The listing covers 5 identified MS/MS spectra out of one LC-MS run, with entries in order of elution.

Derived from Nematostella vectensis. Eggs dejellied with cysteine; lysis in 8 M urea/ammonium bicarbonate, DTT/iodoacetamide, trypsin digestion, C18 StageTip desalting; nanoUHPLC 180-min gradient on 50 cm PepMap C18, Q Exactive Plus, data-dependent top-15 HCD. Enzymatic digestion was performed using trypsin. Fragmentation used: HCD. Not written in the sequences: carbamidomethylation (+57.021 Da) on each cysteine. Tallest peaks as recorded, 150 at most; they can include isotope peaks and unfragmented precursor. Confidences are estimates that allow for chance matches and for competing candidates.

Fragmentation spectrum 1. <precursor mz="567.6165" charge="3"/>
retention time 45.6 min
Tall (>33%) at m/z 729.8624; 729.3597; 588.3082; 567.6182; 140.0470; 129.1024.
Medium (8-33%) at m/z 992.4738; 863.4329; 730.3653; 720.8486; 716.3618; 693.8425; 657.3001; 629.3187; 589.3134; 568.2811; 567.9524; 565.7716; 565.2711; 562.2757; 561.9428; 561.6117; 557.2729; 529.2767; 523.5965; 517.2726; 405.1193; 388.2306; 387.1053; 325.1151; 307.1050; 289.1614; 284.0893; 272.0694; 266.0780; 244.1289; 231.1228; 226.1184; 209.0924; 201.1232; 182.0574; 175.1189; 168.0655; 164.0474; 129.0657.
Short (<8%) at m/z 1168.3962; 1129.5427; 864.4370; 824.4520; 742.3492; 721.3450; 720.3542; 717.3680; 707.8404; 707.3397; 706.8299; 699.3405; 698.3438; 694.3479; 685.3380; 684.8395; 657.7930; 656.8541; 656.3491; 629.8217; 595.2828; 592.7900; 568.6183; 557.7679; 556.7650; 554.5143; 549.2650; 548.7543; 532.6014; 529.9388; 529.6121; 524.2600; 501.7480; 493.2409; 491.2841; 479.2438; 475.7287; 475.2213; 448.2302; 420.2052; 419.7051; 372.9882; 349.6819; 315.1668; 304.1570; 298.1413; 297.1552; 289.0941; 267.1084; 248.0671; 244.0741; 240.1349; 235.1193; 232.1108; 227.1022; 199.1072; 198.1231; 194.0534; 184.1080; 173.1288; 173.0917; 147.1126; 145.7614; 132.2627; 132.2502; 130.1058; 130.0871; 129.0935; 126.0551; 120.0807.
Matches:
1) DKAEKHEFQAEVNR - 99%
Monoisotopic mass: 1699.8278 Da
Protein: Histidine kinase/HSP90-like ATPase domain-containing protein (NEMVEDRAFT_v1g181671, A7RT97)
Location: 74-87
Neutral mass: 1699.828 Da
Peak annotations: 175.1189: y1; 289.1614: y2; 388.2306: y3; 517.2726: y4; 588.3082: y5; 716.3618: y6; 863.4329: y7; 992.4738: y8; 1129.5427: y9; 565.2711: y9(2+); 629.3187: y10(2+); 693.8425: y11(2+); 729.3597: y12(2+); 529.2767: y13(3+); 244.1289: b2; 315.1668: b3; 419.7051: b7(2+); 493.2409: b8(2+); 557.2729: b9(2+); 592.7900: b10(2+); 657.3001: b11(2+); 349.6819: y6-H2O(2+); 556.7650: y9-NH3(2+); 684.8395: y11-H2O(2+); 685.3380: y11-NH3(2+); 720.3542: y12-H2O(2+); 720.8486: y12-NH3(2+); 226.1184: b2-H2O; 227.1022: b2-NH3; 297.1552: b3-H2O; 298.1413: b3-NH3; 548.7543: b9-NH3(2+); 561.6117: precursor-H2O(3+); 561.9428: precursor-NH3(3+); 567.6182: precursor(3+); 267.1084: internal HE; 120.0807: imm F; 420.2052: b7(2+) isotope; 529.6121: y13(3+) isotope; 562.2757: precursor-NH3(3+) isotope; 565.7716: y9(2+) isotope; 567.9524: precursor(3+) isotope; 589.3134: y5 isotope; 629.8217: y10(2+) isotope; 694.3479: y11(2+) isotope; 717.3680: y6 isotope; 721.3450: y12-NH3(2+) isotope; 729.8624: y12(2+) isotope; 730.3653: y12(2+) 2nd isotope; 864.4370: y7 isotope

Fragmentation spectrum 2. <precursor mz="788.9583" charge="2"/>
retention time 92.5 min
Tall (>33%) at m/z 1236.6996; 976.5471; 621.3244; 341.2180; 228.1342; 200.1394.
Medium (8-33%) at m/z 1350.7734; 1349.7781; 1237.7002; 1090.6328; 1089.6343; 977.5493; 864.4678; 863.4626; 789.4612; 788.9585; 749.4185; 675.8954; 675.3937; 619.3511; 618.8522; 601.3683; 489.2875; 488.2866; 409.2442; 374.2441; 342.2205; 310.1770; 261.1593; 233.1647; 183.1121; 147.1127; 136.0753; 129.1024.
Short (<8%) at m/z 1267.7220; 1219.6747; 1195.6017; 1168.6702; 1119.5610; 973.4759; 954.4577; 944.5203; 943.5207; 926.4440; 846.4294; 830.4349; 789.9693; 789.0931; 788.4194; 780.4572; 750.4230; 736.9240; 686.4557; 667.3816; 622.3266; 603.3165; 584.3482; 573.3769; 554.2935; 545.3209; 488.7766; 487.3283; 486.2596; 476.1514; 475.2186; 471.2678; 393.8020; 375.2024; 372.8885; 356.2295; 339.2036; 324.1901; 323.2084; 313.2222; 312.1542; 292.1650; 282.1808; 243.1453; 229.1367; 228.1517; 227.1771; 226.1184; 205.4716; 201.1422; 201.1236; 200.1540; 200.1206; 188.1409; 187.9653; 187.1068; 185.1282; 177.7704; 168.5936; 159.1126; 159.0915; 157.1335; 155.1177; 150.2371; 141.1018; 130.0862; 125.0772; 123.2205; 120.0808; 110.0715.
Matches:
1) NILFIINKPDVYK - 99%
Monoisotopic mass: 1575.9025 Da
Protein: NAC-A/B domain-containing protein (NEMVEDRAFT_v1g240229, A7RRQ8)
Location: 91-103
Neutral mass: 1575.902 Da
Peak annotations: 147.1127: y1; 310.1770: y2; 409.2442: y3; 621.3244: y5; 749.4185: y6; 863.4626: y7; 976.5471: y8; 488.7766: y8(2+); 1089.6343: y9; 545.3209: y9(2+); 1236.6996: y10; 618.8522: y10(2+); 1349.7781: y11; 675.3937: y11(2+); 228.1342: b2; 341.2180: b3; 488.2866: b4; 601.3683: b5; 1168.6702: b10; 129.1024: y1-H2O; 130.0862: y1-NH3; 292.1650: y2-H2O; 603.3165: y5-H2O; 846.4294: y7-NH3; 1219.6747: y10-NH3; 323.2084: b3-H2O; 324.1901: b3-NH3; 584.3482: b5-NH3; 200.1394: a2; 313.2222: a3; 573.3769: a5; 788.9585: precursor(2+); 227.1771: internal IL; 233.1647: internal LF-CO; 243.1453: internal NK; 261.1593: internal LF; 312.1542: internal PDV; 356.2295: internal INK; 374.2441: internal ILF; 475.2186: internal PDVY; 487.3283: internal ILFI; 120.0808: imm F; 136.0753: imm Y; 201.1422: a2 isotope; 229.1367: b2 isotope; 342.2205: b3 isotope; 489.2875: b4 isotope; 619.3511: y10(2+) isotope; 622.3266: y5 isotope; 675.8954: y11(2+) isotope; 750.4230: y6 isotope; 789.4612: precursor(2+) isotope; 789.9693: precursor(2+) 2nd isotope; 864.4678: y7 isotope; 977.5493: y8 isotope; 1090.6328: y9 isotope; 1237.7002: y10 isotope; 1350.7734: y11 isotope

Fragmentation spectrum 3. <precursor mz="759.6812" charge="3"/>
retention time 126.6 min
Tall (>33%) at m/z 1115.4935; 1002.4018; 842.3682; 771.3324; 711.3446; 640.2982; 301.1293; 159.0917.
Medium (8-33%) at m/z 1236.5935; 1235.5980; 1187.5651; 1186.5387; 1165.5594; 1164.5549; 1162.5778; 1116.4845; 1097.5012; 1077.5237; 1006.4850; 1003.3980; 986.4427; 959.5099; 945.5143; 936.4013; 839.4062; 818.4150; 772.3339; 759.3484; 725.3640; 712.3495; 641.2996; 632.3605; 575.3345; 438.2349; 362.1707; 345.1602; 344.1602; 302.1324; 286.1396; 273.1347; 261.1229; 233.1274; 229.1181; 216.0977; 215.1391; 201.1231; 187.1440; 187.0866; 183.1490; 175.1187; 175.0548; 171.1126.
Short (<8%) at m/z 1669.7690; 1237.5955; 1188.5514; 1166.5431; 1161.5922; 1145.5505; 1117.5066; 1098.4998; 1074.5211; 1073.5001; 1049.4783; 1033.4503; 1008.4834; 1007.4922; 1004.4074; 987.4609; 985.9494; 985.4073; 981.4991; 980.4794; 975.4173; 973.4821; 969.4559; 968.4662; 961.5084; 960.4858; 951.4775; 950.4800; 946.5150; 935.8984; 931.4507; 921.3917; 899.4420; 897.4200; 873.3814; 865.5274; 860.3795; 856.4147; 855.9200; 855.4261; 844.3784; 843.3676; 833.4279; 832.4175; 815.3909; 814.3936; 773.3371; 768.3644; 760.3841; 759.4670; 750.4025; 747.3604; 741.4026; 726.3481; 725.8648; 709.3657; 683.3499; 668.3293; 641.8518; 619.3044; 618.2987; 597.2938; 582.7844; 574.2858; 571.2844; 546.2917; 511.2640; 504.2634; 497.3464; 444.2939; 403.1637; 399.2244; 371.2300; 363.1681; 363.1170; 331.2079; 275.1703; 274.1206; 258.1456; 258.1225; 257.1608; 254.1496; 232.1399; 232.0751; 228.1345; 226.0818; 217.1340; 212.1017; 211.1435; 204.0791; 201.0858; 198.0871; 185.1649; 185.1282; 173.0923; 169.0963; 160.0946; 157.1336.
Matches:
1) AVDIFNTCAGLICAMSDYQK - 99%
Monoisotopic mass: 2276.0276 Da
Neutral mass: 2276.022 Da
Peak annotations: 275.1703: y2; 438.2349: y3; 640.2982: y5; 771.3324: y6; 842.3682: y7; 1002.4018: y8; 1115.4935: y9; 171.1126: b2; 286.1396: b3; 399.2244: b4; 546.2917: b5; 1049.4783: b10; 257.1608: y2-H2O; 987.4609: y17-H2O(2+); 975.4173: b9-NH3; 258.1456: a3; 371.2300: a4; 345.1602: internal ICA; 363.1170: internal CAM; 363.1681: internal FNT; 641.2996: y5 isotope; 772.3339: y6 isotope; 773.3371: y6 2nd isotope; 843.3676: y7 isotope; 844.3784: y7 2nd isotope; 1003.3980: y8 isotope; 1004.4074: y8 2nd isotope

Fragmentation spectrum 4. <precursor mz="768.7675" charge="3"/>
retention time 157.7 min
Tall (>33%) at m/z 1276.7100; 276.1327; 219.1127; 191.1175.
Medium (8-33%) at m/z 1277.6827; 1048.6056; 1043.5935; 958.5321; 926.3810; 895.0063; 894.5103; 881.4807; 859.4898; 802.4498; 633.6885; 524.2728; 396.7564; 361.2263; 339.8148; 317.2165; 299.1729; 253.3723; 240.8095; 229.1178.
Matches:
1) AFGLQAIDLVDIDFKDLIGLK - 90%
Monoisotopic mass: 2303.2777 Da
Protein: Citramalyl-CoA lyase, mitochondrial (NEMVEDRAFT_v1g179528, A7RLV7)
Location: 181-201
Neutral mass: 2303.281 Da
Peak annotations: 317.2165: y3; 1048.6056: y9; 1276.7100: y11; 802.4498: y14(2+); 894.5103: y16(2+); 958.5321: y17(2+); 1043.5935: y19(2+); 219.1127: b2; 276.1327: b3; 191.1175: a2; 229.1178: internal ID; 299.1729: internal GLQ; 895.0063: y16(2+) isotope

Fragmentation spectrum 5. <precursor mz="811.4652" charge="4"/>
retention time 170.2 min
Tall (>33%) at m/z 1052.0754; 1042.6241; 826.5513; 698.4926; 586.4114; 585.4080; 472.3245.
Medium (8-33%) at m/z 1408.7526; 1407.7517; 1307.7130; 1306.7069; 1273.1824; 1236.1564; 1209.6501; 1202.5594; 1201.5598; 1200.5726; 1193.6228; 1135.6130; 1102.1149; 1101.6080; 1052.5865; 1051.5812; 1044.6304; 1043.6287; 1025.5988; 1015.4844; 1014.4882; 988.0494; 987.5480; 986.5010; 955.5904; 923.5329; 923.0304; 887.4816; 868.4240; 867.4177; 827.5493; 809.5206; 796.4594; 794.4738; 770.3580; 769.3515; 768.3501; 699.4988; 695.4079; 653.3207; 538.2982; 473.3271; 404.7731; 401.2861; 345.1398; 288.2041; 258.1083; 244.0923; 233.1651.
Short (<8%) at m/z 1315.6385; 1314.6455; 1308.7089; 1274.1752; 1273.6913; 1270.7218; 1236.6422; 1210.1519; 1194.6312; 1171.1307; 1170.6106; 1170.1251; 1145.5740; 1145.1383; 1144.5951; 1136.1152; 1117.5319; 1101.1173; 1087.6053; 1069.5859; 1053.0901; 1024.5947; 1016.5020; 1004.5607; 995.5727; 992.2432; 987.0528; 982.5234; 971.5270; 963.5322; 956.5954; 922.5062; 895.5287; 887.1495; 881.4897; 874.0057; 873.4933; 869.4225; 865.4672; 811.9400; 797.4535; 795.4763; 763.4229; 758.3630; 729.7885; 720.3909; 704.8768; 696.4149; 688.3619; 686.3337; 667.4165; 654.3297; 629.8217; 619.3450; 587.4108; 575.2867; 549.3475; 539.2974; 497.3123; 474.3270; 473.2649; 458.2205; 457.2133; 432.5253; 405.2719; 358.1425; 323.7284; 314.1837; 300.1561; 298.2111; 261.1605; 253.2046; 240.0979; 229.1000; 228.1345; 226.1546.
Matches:
1) LFGQELKFTEITPKIVQEVSEQLIALLR - 99%
Monoisotopic mass: 3241.8326 Da
Protein: Vitellogenin (NEMVEDRAFT_v1g205229, A7S177)
Location: 845-872
Neutral mass: 3241.832 Da
Peak annotations: 288.2041: y2; 401.2861: y3; 472.3245: y4; 585.4080: y5; 698.4926: y6; 826.5513: y7; 955.5904: y8; 1042.6241: y9; 1270.7218: y11; 261.1605: b2; 575.2867: b5; 688.3619: b6; 963.5322: b8; 1193.6228: b10; 1306.7069: b11; 1407.7517: b12; 873.4933: b15(2+); 923.0304: b16(2+); 987.0528: b17(2+); 1051.5812: b18(2+); 1101.1173: b19(2+); 763.4229: b20(3+); 1273.1824: b22(2+); 809.5206: y7-NH3; 473.2649: b8-H2O(2+); 1135.6130: b20-H2O(2+); 233.1651: a2; 226.1546: internal PK; 228.1345: internal VQ; 240.0979: internal QE-H2O; 258.1083: internal QE; 298.2111: internal LIA; 345.1398: internal SEQ; 695.4079: internal PKIVQE; 473.3271: y4 isotope; 474.3270: y4 2nd isotope; 586.4114: y5 isotope; 587.4108: y5 2nd isotope; 696.4149: internal PKIVQE isotope; 699.4988: y6 isotope; 827.5493: y7 isotope; 923.5329: b16(2+) isotope; 956.5954: y8 isotope; 1043.6287: y9 isotope; 1044.6304: y9 2nd isotope; 1052.0754: b18(2+) isotope; 1136.1152: b20-H2O(2+) isotope; 1194.6312: b10 isotope; 1273.6913: b22(2+) isotope; 1307.7130: b11 isotope; 1308.7089: b11 2nd isotope; 1408.7526: b12 isotope